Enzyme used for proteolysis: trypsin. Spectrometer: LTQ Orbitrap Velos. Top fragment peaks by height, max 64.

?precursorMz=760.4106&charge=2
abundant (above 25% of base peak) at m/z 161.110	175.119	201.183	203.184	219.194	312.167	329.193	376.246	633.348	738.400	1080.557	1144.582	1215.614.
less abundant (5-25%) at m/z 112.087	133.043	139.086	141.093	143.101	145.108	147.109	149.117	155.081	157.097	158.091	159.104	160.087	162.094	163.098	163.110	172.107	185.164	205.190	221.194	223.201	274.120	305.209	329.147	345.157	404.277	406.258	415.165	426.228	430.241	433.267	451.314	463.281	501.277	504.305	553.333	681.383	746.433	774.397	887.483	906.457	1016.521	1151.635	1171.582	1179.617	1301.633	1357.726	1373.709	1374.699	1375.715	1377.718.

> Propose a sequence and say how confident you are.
{"(+304.21)-AGAEIC(+57.02)IATPGR": "99%"}

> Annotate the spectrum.
y1 at 175.119, y3-17 at 312.167, b1 at 376.246, y11 at 1144.582, y3 at 329.193, b4 at 633.348, y8 at 887.483, y7 at 774.397, y5 at 501.277, b2 at 433.267, b5 at 746.433, b6 at 906.457, b3 at 504.305, y9 at 1016.521, Imm-R-17 at 112.087, y1-17 at 158.091, Imm-C(cam) at 133.043, y4 at 430.241, internal C(+57.02)IA at 345.157

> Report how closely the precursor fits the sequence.
The error is -4.3 ppm, given a calculated m/z of 760.4138.

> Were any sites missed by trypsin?
No missed sites.